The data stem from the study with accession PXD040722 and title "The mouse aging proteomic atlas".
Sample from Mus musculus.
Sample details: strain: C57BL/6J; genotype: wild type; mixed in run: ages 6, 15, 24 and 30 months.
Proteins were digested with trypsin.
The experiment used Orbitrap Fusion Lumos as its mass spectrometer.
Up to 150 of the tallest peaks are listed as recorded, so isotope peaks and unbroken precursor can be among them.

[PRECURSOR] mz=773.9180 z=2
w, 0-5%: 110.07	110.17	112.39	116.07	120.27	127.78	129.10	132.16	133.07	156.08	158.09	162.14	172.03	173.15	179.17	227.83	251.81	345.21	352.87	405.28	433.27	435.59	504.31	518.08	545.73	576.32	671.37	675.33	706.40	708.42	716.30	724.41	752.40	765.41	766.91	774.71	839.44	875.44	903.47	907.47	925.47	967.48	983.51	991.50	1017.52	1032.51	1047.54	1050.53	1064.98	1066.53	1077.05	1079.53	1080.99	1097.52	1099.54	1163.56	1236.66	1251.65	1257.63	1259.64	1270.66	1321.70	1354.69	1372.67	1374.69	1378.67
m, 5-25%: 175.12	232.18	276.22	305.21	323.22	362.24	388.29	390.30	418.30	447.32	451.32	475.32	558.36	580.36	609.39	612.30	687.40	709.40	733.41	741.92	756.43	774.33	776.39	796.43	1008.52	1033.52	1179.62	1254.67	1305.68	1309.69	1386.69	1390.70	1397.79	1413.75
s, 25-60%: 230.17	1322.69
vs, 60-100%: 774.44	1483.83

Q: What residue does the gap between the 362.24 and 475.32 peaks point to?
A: The gap comes to 113.08. The residue that fits is leucine or isoleucine (L/I), residue mass 113.08.

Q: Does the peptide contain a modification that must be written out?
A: Yes: a TMTpro tag on the N-terminus, oxidation on M3 and a TMTpro tag on K8.

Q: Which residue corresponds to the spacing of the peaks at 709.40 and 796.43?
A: Gap: 87.03 | Match: serine (S) | Residue mass: 87.03

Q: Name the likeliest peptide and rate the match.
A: (tmtpro)-GLM(ox)ESEEK(tmtpro) - 99%

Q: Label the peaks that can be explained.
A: 305.21 [intact tag] | 362.24 [b1] | 447.32 [a2] | 451.32 [y1] | 475.32 [b2] | 558.36 [b3-64] | 580.36 [y2] | 687.40 [b4-64] | 709.40 [y3] | 741.92 [parent-64^2+] | 765.41 [parent-17^2+] | 796.43 [y4] | 903.47 [b6-64] | 907.47 [y5-18] | 925.47 [y5] | 967.48 [b6] | 1008.52 [y6-64] | 1032.51 [b7-64]